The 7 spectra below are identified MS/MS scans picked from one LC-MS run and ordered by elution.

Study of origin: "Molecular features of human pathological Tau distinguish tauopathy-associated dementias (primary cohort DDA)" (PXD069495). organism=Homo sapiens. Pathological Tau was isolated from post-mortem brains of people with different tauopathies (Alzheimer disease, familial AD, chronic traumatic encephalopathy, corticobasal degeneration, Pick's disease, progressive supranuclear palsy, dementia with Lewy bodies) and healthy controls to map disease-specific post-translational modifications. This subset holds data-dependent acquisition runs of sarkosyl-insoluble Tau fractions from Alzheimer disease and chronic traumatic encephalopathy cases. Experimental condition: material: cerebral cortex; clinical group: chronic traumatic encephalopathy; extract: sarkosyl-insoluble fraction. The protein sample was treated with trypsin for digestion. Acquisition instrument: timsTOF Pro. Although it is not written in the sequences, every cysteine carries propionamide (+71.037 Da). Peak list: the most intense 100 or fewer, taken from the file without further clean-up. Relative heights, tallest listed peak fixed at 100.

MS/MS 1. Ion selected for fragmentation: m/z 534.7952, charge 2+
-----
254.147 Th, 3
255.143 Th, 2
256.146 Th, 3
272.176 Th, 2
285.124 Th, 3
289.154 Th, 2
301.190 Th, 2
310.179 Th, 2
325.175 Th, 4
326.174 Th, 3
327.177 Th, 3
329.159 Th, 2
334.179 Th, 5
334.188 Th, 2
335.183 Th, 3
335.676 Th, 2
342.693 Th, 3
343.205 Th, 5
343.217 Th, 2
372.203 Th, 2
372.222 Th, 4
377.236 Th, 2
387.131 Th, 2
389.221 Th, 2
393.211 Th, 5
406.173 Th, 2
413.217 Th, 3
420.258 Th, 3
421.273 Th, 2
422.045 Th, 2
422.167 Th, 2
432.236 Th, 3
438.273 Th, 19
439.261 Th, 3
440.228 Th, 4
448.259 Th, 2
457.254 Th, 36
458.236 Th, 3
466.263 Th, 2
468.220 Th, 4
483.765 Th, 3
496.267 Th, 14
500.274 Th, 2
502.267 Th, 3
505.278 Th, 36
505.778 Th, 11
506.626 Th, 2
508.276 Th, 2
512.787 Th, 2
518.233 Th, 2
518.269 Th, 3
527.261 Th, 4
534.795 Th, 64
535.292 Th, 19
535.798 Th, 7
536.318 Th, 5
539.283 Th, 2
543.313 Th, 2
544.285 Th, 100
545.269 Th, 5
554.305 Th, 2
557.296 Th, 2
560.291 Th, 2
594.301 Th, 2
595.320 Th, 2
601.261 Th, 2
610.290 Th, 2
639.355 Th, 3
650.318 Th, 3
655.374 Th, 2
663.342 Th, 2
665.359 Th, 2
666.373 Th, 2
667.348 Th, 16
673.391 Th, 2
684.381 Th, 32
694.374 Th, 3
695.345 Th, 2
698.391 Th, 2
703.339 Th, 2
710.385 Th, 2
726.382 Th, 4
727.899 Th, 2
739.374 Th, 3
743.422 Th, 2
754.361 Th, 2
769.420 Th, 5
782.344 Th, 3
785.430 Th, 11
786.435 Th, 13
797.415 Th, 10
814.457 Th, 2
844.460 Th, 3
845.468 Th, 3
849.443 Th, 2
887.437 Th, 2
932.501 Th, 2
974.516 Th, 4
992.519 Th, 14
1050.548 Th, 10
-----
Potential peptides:
#1 AEVALGAQGPR | 90%
Interpreted peaks: 255.143 y2-NH3, 272.176 y2, 440.228 y4-NH3, 457.254 y4, 466.263 b5-H2O, 534.795 prec++, 535.292 prec++ isotope, 535.798 prec++ 2nd isotope, 698.391 y7, 769.420 y8, 797.415 b9

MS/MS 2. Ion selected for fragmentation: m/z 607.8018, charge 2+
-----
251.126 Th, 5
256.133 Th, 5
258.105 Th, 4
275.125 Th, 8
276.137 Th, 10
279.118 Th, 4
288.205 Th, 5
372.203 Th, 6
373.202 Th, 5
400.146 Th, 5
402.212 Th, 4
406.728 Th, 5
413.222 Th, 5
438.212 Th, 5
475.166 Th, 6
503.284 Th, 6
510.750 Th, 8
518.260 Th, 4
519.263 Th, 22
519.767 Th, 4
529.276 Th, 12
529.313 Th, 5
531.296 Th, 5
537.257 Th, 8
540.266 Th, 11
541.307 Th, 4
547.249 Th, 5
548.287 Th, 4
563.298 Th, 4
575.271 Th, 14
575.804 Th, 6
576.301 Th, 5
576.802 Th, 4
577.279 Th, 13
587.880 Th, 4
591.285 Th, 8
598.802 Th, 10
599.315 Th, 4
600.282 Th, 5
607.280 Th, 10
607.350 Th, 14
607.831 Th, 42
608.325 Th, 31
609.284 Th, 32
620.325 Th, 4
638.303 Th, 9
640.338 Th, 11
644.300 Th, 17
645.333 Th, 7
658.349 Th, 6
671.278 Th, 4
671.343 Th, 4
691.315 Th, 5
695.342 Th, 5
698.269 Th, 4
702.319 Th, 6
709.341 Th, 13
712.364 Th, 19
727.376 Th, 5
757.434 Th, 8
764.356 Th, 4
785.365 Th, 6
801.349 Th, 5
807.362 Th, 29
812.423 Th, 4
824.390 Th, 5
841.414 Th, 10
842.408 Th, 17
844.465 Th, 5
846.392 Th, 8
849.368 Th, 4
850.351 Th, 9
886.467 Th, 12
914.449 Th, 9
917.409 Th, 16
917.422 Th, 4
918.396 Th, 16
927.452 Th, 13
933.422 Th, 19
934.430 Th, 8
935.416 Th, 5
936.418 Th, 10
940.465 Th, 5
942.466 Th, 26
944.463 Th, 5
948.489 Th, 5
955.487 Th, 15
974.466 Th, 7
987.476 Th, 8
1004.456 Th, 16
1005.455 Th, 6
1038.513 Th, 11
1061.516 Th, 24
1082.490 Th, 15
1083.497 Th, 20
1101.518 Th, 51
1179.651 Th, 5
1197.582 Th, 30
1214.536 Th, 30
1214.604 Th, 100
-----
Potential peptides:
#1 LPASHATWM(+15.99)GK | 99%
Interpreted peaks: 537.257 y4, 575.804 prec-CH4SO++, 576.301 prec-CH4SO++ isotope, 576.802 prec-CH4SO++ 2nd isotope, 598.802 prec-H2O++, 638.303 y5, 645.333 y6-CH4SO, 691.315 y6-H2O, 709.341 y6, 846.392 y7, 933.422 y8, 934.430 y8 isotope, 940.465 y9-CH4SO, 1004.456 y9, 1005.455 y9 isotope, 1083.497 y10-H2O, 1101.518 y10, 1214.604 prec

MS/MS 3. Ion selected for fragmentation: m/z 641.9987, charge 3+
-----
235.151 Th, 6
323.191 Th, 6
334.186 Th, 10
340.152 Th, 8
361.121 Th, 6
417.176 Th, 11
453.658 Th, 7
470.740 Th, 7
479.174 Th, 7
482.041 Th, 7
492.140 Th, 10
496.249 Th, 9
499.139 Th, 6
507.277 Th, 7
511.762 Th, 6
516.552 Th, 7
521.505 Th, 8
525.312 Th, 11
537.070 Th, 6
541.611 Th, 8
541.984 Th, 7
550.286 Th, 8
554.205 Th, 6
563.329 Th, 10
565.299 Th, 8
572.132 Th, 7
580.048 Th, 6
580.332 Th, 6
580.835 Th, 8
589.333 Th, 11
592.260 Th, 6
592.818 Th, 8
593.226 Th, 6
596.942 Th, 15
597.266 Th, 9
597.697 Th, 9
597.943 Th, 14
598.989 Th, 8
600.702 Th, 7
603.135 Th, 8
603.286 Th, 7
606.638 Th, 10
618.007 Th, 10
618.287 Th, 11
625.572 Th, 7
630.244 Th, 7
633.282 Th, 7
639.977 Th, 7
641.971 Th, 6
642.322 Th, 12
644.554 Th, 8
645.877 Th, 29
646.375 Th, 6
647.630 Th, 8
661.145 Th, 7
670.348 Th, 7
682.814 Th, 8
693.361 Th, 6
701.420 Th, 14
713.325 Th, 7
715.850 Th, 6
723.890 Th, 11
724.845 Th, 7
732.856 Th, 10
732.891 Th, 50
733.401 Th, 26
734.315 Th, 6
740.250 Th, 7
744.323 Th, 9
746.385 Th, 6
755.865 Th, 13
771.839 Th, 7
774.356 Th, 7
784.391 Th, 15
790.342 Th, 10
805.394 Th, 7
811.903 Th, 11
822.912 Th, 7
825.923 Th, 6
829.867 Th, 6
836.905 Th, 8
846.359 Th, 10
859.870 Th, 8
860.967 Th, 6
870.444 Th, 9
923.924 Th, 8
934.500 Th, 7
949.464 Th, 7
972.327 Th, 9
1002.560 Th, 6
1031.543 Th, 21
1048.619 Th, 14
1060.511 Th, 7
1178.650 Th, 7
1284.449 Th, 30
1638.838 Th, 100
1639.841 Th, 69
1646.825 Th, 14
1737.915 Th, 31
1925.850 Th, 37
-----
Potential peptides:
#1 GEVCCIEPLHSKPELK | 90%
Interpreted peaks: 563.329 PLHSK internal, 580.332 y10-H2O++, 580.835 y10-H2O++ isotope, 589.333 y10++, 645.877 y11++, 646.375 y11++ isotope, 701.420 y6, 723.890 y12-H2O++, 1048.619 y9, 1638.838 y13, 1639.841 y13 isotope, 1737.915 y14

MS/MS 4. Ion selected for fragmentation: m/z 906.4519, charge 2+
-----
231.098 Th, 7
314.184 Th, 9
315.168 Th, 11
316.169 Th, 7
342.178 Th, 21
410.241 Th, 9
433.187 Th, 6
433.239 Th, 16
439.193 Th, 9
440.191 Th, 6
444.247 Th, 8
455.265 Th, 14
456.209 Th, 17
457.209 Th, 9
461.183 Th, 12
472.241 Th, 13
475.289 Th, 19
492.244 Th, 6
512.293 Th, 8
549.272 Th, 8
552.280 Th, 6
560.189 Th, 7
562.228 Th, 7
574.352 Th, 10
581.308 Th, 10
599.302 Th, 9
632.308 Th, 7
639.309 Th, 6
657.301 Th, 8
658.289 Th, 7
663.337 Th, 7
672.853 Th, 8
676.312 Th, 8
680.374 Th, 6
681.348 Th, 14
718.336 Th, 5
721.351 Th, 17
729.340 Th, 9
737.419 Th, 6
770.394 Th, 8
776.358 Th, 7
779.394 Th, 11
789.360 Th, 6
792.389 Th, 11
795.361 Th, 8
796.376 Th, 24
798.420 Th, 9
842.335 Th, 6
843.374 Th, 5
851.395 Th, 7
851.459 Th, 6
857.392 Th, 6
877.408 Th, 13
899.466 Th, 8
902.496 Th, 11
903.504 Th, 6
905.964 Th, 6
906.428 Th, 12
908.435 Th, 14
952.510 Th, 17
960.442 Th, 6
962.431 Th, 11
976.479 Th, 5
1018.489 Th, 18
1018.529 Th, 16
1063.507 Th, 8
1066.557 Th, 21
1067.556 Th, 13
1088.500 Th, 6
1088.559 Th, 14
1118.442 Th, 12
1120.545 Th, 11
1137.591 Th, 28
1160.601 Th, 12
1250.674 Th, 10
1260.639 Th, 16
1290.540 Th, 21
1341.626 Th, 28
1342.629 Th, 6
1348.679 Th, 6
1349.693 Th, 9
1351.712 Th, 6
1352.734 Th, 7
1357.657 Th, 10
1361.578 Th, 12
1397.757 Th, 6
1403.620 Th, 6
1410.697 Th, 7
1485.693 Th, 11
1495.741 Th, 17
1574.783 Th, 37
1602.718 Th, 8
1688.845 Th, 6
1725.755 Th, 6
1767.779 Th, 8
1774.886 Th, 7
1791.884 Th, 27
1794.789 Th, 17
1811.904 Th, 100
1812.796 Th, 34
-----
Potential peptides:
#1 TANCTLANTNYVNITK | 90%
Interpreted peaks: 433.187 a4, 461.183 b4, 475.289 y4, 562.228 b5, 574.352 y5, 657.301 b6-H2O, 658.289 b6-NH3, 737.419 y6, 843.374 b8-NH3, 851.459 y7, 952.510 y8, 1066.557 y9, 1067.556 y9 isotope, 1120.545 y10-NH3, 1137.591 y10, 1250.674 y11, 1351.712 y12, 1811.904 prec

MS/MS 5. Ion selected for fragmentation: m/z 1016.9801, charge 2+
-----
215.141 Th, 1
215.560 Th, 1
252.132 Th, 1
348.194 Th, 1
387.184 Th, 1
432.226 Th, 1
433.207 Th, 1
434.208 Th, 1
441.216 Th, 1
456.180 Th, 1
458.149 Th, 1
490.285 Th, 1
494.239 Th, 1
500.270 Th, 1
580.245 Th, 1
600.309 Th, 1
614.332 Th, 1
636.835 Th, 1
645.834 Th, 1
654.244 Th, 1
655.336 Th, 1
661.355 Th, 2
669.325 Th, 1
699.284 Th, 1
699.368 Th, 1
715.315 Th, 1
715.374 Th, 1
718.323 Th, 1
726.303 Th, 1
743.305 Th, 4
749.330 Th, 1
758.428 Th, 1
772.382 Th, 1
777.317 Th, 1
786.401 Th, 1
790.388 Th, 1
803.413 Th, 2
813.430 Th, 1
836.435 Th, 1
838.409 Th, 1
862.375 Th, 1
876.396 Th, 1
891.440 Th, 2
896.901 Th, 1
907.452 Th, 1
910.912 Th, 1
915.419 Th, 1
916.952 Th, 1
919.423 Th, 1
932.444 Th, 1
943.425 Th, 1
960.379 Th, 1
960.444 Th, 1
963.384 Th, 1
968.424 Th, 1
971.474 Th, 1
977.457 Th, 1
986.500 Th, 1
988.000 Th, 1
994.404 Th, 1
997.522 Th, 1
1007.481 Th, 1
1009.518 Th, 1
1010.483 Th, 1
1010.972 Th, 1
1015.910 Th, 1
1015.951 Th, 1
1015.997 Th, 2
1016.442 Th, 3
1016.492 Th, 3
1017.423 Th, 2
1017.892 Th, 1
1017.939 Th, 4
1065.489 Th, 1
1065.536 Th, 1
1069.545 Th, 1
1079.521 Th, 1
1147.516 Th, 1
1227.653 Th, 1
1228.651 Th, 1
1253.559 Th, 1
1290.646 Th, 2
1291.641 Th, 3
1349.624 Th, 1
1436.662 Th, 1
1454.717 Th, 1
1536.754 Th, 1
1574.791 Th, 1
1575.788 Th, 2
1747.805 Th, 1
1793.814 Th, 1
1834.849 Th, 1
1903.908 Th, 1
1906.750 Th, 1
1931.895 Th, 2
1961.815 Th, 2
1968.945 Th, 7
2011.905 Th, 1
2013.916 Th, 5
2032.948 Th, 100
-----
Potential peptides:
#1 TPSFM(+15.99)YPQGTASSQM(+15.99)VLR | 90%
Interpreted peaks: 433.207 b4, 580.245 b5, 645.834 y12++, 715.315 a6, 743.305 b6, 836.435 y7, 907.452 y8, 968.424 b8, 1065.536 y10, 1290.646 y12, 1291.641 y12 isotope, 1436.662 y13-NH3, 1536.754 y14-CH4SO, 1747.805 y15, 1834.849 y16, 1931.895 y17, 2032.948 prec

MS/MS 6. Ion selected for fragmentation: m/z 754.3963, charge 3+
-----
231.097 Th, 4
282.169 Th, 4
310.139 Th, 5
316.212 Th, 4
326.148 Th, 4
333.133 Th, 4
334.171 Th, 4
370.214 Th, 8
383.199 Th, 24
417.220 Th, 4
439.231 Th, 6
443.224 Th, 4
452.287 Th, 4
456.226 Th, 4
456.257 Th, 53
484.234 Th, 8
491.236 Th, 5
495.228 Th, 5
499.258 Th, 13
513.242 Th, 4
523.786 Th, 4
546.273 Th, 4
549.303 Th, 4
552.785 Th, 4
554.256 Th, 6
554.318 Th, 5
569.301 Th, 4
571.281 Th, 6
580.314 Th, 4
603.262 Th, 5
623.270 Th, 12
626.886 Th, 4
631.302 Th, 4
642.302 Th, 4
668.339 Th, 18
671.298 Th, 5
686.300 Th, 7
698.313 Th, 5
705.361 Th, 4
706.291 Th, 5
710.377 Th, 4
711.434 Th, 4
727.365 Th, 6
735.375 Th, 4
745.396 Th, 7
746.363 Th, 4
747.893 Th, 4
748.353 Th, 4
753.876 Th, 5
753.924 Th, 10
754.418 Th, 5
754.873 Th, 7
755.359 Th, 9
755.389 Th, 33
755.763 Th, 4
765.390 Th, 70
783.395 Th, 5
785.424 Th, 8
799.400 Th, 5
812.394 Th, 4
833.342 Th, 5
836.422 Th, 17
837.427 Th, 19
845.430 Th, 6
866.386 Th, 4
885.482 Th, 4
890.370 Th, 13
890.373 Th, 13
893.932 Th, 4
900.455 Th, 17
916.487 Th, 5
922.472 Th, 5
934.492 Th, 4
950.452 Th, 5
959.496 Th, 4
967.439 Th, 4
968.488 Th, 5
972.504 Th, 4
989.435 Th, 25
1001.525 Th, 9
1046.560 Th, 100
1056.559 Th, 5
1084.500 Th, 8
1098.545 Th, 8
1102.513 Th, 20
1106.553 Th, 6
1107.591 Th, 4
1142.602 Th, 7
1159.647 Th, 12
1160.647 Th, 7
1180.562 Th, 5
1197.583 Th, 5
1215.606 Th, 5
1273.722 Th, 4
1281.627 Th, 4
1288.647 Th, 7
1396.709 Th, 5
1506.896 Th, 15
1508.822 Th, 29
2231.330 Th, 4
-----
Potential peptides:
#1 CVGSGGATEGVLLPLAPPDPSPR | 99%
Interpreted peaks: 231.097 TE internal, 310.139 PPD internal, 383.199 y7++, 439.231 y4-NH3, 456.257 y4, 523.786 y10++, 554.256 y5-NH3, 571.281 y5, 603.262 b7, 668.339 y6, 686.300 b8-H2O, 748.353 y7-NH3, 765.390 y7, 833.342 b9, 836.422 y8, 885.482 y18-NH3++, 890.370 b10, 989.435 b11, 1046.560 y10, 1084.500 b12-H2O, 1102.513 b12, 1142.602 y11-NH3, 1159.647 y11, 1160.647 y11 isotope, 1197.583 b13-H2O, 1215.606 b13

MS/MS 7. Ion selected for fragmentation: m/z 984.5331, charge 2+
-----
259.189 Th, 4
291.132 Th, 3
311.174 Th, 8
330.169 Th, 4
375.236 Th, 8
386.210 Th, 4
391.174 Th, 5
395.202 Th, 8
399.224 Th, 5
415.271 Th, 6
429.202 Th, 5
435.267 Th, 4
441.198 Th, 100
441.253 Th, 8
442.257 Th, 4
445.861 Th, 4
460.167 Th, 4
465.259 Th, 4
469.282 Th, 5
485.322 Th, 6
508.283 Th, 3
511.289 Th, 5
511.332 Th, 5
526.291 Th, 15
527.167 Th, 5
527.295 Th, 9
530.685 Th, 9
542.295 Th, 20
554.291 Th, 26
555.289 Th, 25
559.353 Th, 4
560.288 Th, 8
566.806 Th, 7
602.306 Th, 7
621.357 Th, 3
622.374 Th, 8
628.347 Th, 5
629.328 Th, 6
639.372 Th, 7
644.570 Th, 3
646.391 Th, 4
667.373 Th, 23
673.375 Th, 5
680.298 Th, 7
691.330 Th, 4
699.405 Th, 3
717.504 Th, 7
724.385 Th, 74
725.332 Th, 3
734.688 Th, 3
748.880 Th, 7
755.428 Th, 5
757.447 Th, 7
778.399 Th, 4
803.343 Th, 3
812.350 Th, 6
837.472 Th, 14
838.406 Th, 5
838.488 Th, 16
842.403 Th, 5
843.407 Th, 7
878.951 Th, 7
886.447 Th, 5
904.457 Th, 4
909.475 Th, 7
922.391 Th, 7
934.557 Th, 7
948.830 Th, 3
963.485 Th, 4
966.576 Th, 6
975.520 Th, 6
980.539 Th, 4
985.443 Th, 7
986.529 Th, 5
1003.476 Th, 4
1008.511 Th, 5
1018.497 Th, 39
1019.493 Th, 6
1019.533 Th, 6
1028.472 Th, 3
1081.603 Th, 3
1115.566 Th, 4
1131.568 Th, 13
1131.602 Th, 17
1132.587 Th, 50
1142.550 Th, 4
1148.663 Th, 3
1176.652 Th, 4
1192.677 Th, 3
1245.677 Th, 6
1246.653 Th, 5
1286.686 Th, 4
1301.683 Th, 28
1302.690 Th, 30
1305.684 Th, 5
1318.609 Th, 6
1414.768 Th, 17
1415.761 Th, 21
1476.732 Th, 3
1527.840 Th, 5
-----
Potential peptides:
#1 (-17.03)-QTLDLLGLINQFSTFFK | 99%
Interpreted peaks: 399.224 DLLG internal, 441.198 b4, 441.253 y3, 442.257 y3 isotope, 542.295 y4, 554.291 b5, 629.328 y5, 639.372 a6, 667.373 b6, 724.385 b7, 755.428 y13-H2O++, 837.472 b8, 886.447 y7-H2O, 904.457 y7, 975.520 prec-H2O++, 1018.497 y8, 1019.493 y8 isotope, 1131.568 y9, 1192.677 b11, 1301.683 y11, 1302.690 y11 isotope, 1414.768 y12, 1415.761 y12 isotope, 1527.840 y13